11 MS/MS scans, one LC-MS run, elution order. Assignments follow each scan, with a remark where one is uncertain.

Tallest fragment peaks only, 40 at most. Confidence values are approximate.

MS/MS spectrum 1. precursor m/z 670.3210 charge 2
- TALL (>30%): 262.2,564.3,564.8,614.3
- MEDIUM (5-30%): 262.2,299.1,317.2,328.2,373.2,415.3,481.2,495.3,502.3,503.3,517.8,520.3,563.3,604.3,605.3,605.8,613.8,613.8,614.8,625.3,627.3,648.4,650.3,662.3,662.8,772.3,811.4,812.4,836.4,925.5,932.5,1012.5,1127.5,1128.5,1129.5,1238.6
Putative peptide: IVDSNYKEEN(+0.98)K (confident)
Bond coverage: 8 of 10; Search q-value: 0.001; Source protein: Protein SSO1 (SSO1, P32867); Stretches of unproven order: N10-K11
Fragment ions:
262.2: y2
328.2: b3
373.2: y3-18
415.3: b4
502.3: y4-18
520.3: y4
564.3: y9^2
613.8: y10^2
648.4: y5
811.4: y6
812.4: y6 13C
925.5: y7
932.5: b8-17
1012.5: y8
1127.5: y9
1128.5: y9 13C

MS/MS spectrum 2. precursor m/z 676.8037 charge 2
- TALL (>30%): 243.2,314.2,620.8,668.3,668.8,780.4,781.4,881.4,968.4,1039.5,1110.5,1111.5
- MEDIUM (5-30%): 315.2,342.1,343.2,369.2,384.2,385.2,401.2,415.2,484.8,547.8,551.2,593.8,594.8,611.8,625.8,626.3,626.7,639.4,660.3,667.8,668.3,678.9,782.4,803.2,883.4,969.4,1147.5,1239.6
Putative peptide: IEAASTTQDQ(+0.98)C(+57.02)K (likely) / IEAASTTQ(+0.98)DQC(+57.02)K (unlikely)
Source protein: DNA-directed RNA polymerases I, II, and III subunit RPABC3 (RPB8, P20436)
Fragment ions, taking the likeliest candidate:
243.2: b2
314.2: b3
385.2: b4
484.8: y8^2
551.2: y4
667.8: parent-18^2
780.4: y6
781.4: y6 13C
881.4: y7
968.4: y8
969.4: y8 13C
1039.5: y9
1110.5: y10
1111.5: y10 13C
1239.6: y11

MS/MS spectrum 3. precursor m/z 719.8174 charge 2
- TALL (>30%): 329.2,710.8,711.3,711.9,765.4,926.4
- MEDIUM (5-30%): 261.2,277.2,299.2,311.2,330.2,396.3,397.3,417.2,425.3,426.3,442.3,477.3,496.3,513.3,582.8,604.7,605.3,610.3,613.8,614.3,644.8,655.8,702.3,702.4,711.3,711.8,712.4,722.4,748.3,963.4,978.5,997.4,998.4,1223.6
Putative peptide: QSILAC(+57.02)C(+57.02)Q(+0.98)ESNK (probable)
Bond coverage: 7 of 11; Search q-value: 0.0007; Source protein: Serine palmitoyltransferase 1 (LCB1, P25045); Stretches of unproven order: C6-Q8, E9-S10, N11-K12
Fragment ions:
261.2: y2
311.2: b3-18
329.2: b3
425.3: b4-17
442.3: b4
477.3: y4
496.3: b5-17
513.3: b5
655.8: y11^2
710.8: parent-18^2
748.3: y6-18
926.4: y7
997.4: y8
1223.6: y10

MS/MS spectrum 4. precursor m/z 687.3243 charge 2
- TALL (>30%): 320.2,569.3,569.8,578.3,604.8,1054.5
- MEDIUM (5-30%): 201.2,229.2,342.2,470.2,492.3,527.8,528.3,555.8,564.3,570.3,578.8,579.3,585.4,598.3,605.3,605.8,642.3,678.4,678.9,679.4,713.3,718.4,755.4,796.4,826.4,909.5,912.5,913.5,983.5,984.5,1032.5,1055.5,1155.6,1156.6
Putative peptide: DLIDKPDDAATAE (confident)
Bond coverage: 7 of 12; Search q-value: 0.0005; Source protein: Processing of GAS1 and ALP protein 2 (PGA2, P53903); Peptide ends: one end was not made by the enzyme; Stretches of unproven order: D1-L2, D4-K5, P6-D8, A12-E13
Fragment ions:
201.2: a2 or y2-18
229.2: b2
320.2: y3
342.2: b3
492.3: b9^2
527.8: b10^2
564.3: y11-18^2
569.3: b11-18^2
578.3: b11^2
585.4: b5
604.8: b12-18^2
678.4: parent-18^2
912.5: b8
913.5: b8 13C
983.5: b9
984.5: b9 13C
1032.5: y10
1054.5: b10
1055.5: b10 13C
1155.6: b11
1156.6: b11 13C

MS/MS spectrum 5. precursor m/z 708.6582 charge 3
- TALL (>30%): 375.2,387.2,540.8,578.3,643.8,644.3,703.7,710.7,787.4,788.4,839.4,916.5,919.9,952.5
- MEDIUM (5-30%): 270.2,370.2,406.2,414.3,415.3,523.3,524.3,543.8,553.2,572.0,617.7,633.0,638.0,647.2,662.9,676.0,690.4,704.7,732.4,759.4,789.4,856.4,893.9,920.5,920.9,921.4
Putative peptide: VK(+58.01)EYMEIEQEPYNEHK (likely)
Fragment ions:
387.2: a3
540.8: b8^2
578.3: b4
643.8: y10^2
676.0: y15^3
690.4: y5
787.4: y6
856.4: b13^2
916.5: y7
919.9: y14^2

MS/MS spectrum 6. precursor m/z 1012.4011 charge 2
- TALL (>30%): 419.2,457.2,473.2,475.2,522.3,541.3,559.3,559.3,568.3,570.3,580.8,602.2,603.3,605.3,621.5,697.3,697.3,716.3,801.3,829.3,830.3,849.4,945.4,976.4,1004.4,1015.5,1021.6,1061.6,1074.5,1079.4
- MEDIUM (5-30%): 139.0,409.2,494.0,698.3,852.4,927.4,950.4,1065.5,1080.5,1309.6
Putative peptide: ENNDIEMVETDEGEDER (probable)
Bond coverage: 7 of 16; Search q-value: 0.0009; Source protein: Triacylglycerol lipase 4 (TGL4, P36165); Peptide ends: one end was not made by the enzyme; Stretches of unproven order: E1-D4, I5-E6, M7-V8, D11-E12, G13-E14, D15-R17
Fragment ions:
419.2: y3
473.2: b4
568.3: b5-18
605.3: y5
697.3: b6-18
829.3: b7-17
830.3: b7-17 13C
849.4: y7
927.4: b8-18
945.4: b8
950.4: y8
1074.5: b9
1079.4: y9
1080.5: y9 13C
1309.6: y11

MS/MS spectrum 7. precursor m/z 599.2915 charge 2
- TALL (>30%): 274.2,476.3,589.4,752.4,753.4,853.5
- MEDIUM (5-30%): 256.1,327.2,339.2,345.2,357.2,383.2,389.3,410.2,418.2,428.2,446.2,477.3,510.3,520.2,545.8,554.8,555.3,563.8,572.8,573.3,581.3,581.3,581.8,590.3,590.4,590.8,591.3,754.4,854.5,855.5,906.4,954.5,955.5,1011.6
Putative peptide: AN(+0.98)GTTYLSDVR (confident)
Bond coverage: 9 of 10; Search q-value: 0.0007; Source protein: Probable glucose transporter HXT5 (HXT5, P38695); Stretches of unproven order: V10-R11
Fragment ions:
256.1: y2-18
274.2: y2
327.2: b4-18
345.2: b4
389.3: y3
418.2: a5 or y7-18^2
428.2: b5-18
446.2: b5
476.3: y4
477.3: y4 13C
563.8: y10^2
581.3: a6
589.4: y5
752.4: y6
753.4: y6 13C
853.5: y7
854.5: y7 13C
906.4: b9-18
954.5: y8
955.5: y8 13C
1011.6: y9

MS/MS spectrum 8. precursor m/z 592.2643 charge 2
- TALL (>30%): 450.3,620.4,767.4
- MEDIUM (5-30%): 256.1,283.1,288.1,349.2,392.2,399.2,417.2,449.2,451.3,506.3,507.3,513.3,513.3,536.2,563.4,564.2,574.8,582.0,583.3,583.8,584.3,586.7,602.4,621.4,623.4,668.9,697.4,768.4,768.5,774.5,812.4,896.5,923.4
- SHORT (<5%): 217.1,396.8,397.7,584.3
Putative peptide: N(+0.98)GDEFGLTSSR (confident)
Bond coverage: 7 of 10; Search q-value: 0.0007; Source protein: Serine/threonine-protein kinase TOR1 (TOR1, P35169); Stretches of unproven order: N1-G2, S9-R11
Fragment ions:
288.1: b3
349.2: y3
399.2: b4-18
417.2: b4
450.3: y4
451.3: y4 13C
506.3: y9^2
536.2: a5
563.4: y5
564.2: b5
583.3: parent-18^2
602.4: y6-18
620.4: y6
621.4: y6 13C
767.4: y7
768.4: y7 13C
896.5: y8

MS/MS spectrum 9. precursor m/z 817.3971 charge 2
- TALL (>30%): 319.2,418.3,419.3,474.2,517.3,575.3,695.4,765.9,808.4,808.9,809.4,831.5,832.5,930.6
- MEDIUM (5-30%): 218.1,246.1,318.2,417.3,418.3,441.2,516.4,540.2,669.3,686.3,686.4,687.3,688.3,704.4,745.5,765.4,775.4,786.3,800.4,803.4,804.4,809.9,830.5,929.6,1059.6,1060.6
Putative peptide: NMNNTEVSNLVVN(+0.98)GK (likely) / NMNNTEVSN(+0.98)LVVNGK (unlikely)
Fragment ions, taking the likeliest candidate:
218.1: a2
246.1: b2
319.2: y3
418.3: y4
474.2: b4
517.3: y5
575.3: b5
686.3: b6-18
704.4: b6
775.4: a7
786.3: b7-17
803.4: b7
808.4: parent-18^2
831.5: y8
832.5: y8 13C
930.6: y9
1059.6: y10

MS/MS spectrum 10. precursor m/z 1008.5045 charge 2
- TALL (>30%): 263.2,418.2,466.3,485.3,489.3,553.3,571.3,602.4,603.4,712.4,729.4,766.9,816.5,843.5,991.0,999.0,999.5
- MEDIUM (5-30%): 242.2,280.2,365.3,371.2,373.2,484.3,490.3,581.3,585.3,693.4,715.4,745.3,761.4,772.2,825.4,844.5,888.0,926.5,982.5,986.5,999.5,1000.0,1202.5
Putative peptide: ELQLSSASQNN(+0.98)GAIIAQDR (likely) / ELQLSSASQN(+0.98)NGAIIAQDR (unlikely)
Source protein: Endoplasmic reticulum transmembrane protein 3 (YET3, Q07451)
Fragment ions, taking the likeliest candidate:
371.2: b3
418.2: y3
466.3: b4-18
484.3: b4
489.3: y4
490.3: y4 13C
553.3: b5-18
571.3: b5
585.3: y5-17
602.4: y5
603.4: y5 13C
712.4: b7-17
715.4: y6
729.4: b7
766.9: y15^2
816.5: b8
825.4: y8-18
843.5: y8
844.5: y8 13C
926.5: b9-18
999.5: parent-18^2

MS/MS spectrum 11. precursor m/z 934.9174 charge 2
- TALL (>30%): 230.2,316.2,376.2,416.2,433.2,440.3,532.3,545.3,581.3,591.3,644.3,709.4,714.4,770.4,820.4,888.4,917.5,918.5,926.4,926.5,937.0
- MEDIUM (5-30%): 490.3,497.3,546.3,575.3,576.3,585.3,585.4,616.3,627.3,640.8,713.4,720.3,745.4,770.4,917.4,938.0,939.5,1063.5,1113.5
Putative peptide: TQWEVSGYGDN(+0.98)VVGDNK (possible)
Fragment ions:
230.2: b2
376.2: y3
416.2: b3
433.2: y4
532.3: y5
545.3: b4
616.3: a5
627.3: b5-17
644.3: b5
713.4: b6-18
714.4: b6-17
770.4: b7-18
820.4: y15^2
918.5: y9
1063.5: y10-18

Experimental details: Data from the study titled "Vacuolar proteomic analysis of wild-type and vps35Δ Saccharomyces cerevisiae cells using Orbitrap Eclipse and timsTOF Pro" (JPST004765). Derived from Saccharomyces cerevisiae. Sample details: strain: BY4741; material: isolated vacuoles; genotype: vps35 deletion; time: stationary phase. The digesting enzyme was trypsin. Low-resolution MS/MS; allow 0.5 m/z on fragment masses.